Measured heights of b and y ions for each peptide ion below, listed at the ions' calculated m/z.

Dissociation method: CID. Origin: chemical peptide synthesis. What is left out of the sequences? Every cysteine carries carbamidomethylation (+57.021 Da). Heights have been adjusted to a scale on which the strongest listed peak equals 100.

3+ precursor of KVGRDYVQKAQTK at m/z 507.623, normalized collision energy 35
147.113|5.2 [y1]
248.160|1.7 [y2]
278.664|3.4 [b5 2+]
352.208|5.2 [y6 2+]
401.743|6.9 [y7 2+]
409.730|6.9 [b7 2+]
441.293|3.4 [b4]
447.256|19.0 [y4]
473.759|13.8 [b8 2+]
483.274|34.5 [y8 2+]
537.806|5.2 [b9 2+]
540.788|3.4 [y9 2+]
556.320|13.8 [b5]
573.325|3.4 [b10 2+]
575.351|13.8 [y5]
637.354|6.9 [b11 2+]
647.349|53.5 [y11 2+]
687.878|19.0 [b12 2+]
696.883|100.0 [y12 2+]
703.410|12.1 [y6]
802.478|3.4 [y7]
818.452|3.4 [b7]
946.510|1.7 [b8]
965.541|1.7 [y8]

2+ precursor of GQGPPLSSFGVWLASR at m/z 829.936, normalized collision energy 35
262.151|4.0 [y2]
333.188|9.0 [y3]
446.272|11.0 [y4]
550.298|10.0 [b6]
632.352|36.0 [y5]
637.330|9.0 [b7]
660.359|3.0 [y12 2+]
708.885|87.0 [y13 2+]
724.362|4.0 [b8]
731.420|6.0 [y6]
737.396|100.0 [y14 2+]
788.441|23.0 [y7]
871.431|3.0 [b9]
928.452|1.0 [b10]
935.510|17.0 [y8]
1022.542|27.0 [y9]
1027.521|13.0 [b11]
1109.574|41.0 [y10]
1213.600|6.0 [b12]
1222.658|3.0 [y11]
1319.711|14.0 [y12]
1326.684|6.0 [b13]
1397.721|5.0 [b14]
1416.763|6.0 [y13]
1473.785|6.0 [y14]
1484.753|2.0 [b15]

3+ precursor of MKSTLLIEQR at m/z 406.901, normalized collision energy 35
175.119|3.0 [y1]
216.614|7.0 [y3 2+]
260.143|5.0 [b2]
273.156|78.0 [y4 2+]
281.157|8.0 [b5 2+]
303.178|21.0 [y2]
329.698|46.0 [y5 2+]
337.699|74.0 [b6 2+]
386.240|6.0 [y6 2+]
394.241|61.0 [b7 2+]
432.220|100.0 [y3]
458.762|18.0 [b8 2+]
480.280|7.0 [y8 2+]
522.792|3.0 [b9 2+]
544.327|14.0 [y9 2+]
545.304|85.0 [y4]
561.307|30.0 [b5]
658.388|9.0 [y5]
674.391|57.0 [b6]
787.475|4.0 [b7]

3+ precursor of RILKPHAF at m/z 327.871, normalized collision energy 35
135.600|9.0 [b2 2+]
166.086|43.0 [y1]
236.121|14.0 [y4 2+]
237.123|26.0 [y2]
256.189|5.0 [b4 2+]
270.192|14.0 [b2]
300.169|3.0 [y5 2+]
304.716|5.0 [b5 2+]
356.711|3.0 [y6 2+]
373.245|100.0 [b6 2+]
374.182|31.0 [y3]
383.277|65.0 [b3]
408.764|100.0 [b7 2+]
471.235|50.0 [y4]
511.371|7.0 [b4]
599.330|2.0 [y5]

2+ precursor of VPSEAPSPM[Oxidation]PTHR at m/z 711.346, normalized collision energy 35
284.160|1.0 [b3]
312.178|2.0 [y2]
377.687|4.0 [y6 2+]
413.203|7.0 [b4]
469.729|6.0 [y8 2+]
484.240|28.0 [b5]
510.278|14.0 [y4]
569.769|2.0 [y10 2+]
581.293|5.0 [b6]
613.285|12.0 [y11 2+]
657.314|2.0 [y5]
661.812|38.0 [y12 2+]
668.325|6.0 [b7]
754.366|13.0 [y6]
841.398|5.0 [y7]
912.413|5.0 [b9]
938.451|100.0 [y8]
1009.466|15.0 [b10]
1138.531|2.0 [y10]
1225.563|6.0 [y11]
1247.573|3.0 [b12]

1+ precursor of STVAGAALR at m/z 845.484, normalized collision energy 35
288.203|24.5 [y2]
359.240|30.2 [y3]
416.214|13.2 [b5]
430.277|24.5 [y4]
487.251|84.9 [b6]
558.288|100.0 [b7]
657.404|60.4 [y7]
671.372|32.1 [b8]
758.452|18.9 [y8]

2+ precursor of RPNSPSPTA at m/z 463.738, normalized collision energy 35
254.161|3.0 [b2]
288.155|21.0 [y3]
368.204|1.0 [b3]
368.690|4.0 [b7 2+]
419.214|43.0 [b8 2+]
455.236|100.0 [b4]
472.240|2.0 [y5]
639.321|33.0 [b6]
673.315|1.0 [y7]
837.421|1.0 [b8]

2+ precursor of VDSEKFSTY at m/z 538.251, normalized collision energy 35
182.081|36.0 [y1]
215.103|36.0 [b2]
283.129|17.0 [y2]
302.135|5.0 [b3]
370.161|5.0 [y3]
397.190|3.0 [b7 2+]
431.177|19.0 [b4]
447.714|15.0 [b8 2+]
488.717|3.0 [y8 2+]
517.229|10.0 [y4]
559.272|6.0 [b5]
645.324|23.0 [y5]
706.341|8.0 [b6]
774.367|10.0 [y6]
793.373|18.0 [b7]
861.399|100.0 [y7]
894.420|47.0 [b8]
976.426|12.0 [y8]

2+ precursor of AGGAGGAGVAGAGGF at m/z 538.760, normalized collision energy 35
166.086|13.0 [y1]
186.087|2.0 [b3]
223.108|7.0 [y2]
257.124|6.0 [b4]
280.129|25.0 [y3]
314.146|5.0 [b5]
351.166|7.0 [y4]
371.167|5.0 [b6]
408.188|62.0 [y5]
442.204|30.0 [b7]
479.225|100.0 [y6]
499.226|7.0 [b8]
578.293|7.0 [y7]
598.294|72.0 [b9]
635.315|33.0 [y8]
669.331|64.0 [b10]
706.352|6.0 [y9]
726.353|12.0 [b11]
763.373|7.0 [y10]
797.390|53.0 [b12]
820.395|18.0 [y11]
854.411|17.0 [b13]
891.432|2.0 [y12]
911.433|32.0 [b14]

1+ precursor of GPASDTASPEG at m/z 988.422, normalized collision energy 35
302.135|3.3 [y3]
313.151|2.2 [b4]
389.167|4.3 [y4]
428.178|16.3 [b5]
529.225|4.3 [b6]
561.251|9.8 [y6]
600.262|25.0 [b7]
676.278|2.2 [y7]
687.294|100.0 [b8]
763.310|5.4 [y8]
784.347|5.4 [b9]
834.348|3.3 [y9]
913.390|29.3 [b10]
931.400|2.2 [y10]

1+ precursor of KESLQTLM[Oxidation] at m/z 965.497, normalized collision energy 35
380.185|1.0 [y3]
458.261|3.0 [b4]
508.244|5.0 [y4]
586.320|13.0 [b5]
621.328|3.0 [y5]
687.367|13.0 [b6]
708.360|3.0 [y6]
800.451|100.0 [b7]
837.402|5.0 [y7]

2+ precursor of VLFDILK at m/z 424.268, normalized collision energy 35
213.160|28.0 [b2]
488.308|3.0 [y4]
635.376|100.0 [y5]
701.423|1.0 [b6]
748.460|7.0 [y6]

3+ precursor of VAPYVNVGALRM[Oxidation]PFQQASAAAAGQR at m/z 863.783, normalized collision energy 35
360.199|6.2 [y3]
431.236|6.2 [y4]
502.273|12.5 [y5]
530.297|6.2 [b5]
573.310|18.7 [y6]
644.340|18.7 [b6]
651.831|18.7 [y13 2+]
725.349|18.7 [y14 2+]
731.379|18.7 [y8]
743.409|12.5 [b7]
802.417|18.7 [y9]
803.399|43.7 [y15 2+]
830.437|25.0 [b15 2+]
894.467|6.2 [b16 2+]
895.460|18.7 [y17 2+]
923.971|100.0 [y18 2+]
930.475|31.2 [y10]
973.505|25.0 [y19 2+]
984.551|6.2 [b10]
1009.020|12.5 [b19 2+]
1030.526|62.5 [y20 2+]
1044.538|25.0 [b20 2+]
1080.061|31.2 [y21 2+]
1115.576|12.5 [b22 2+]
1140.652|6.2 [b11]
1161.592|6.2 [y22 2+]
1210.119|43.7 [y23 2+]

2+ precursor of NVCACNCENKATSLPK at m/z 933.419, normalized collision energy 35
357.250|3.0 [y3]
374.149|3.0 [b3]
444.282|10.0 [y4]
445.186|7.0 [b4]
545.329|10.0 [y5]
574.292|4.0 [y10 2+]
605.217|7.0 [b5]
616.366|16.0 [y6]
625.739|3.0 [b10 2+]
631.314|3.0 [y11 2+]
661.258|3.0 [b11 2+]
711.329|5.0 [y12 2+]
711.782|1.0 [b12 2+]
719.260|4.0 [b6]
744.461|13.0 [y7]
746.848|13.0 [y13 2+]
755.298|1.0 [b13 2+]
811.840|5.0 [b14 2+]
826.863|100.0 [y14 2+]
858.504|11.0 [y8]
860.366|3.0 [b15 2+]
876.397|25.0 [y15 2+]
879.291|17.0 [b7]
987.547|5.0 [y9]
1008.333|7.0 [b8]
1122.376|6.0 [b9]
1147.578|10.0 [y10]
1250.471|1.0 [b10]
1261.620|20.0 [y11]
1321.508|15.0 [b11]
1421.651|10.0 [y12]
1422.556|11.0 [b12]
1492.688|23.0 [y13]
1509.588|5.0 [b13]
1622.672|39.0 [b14]
1652.719|10.0 [y14]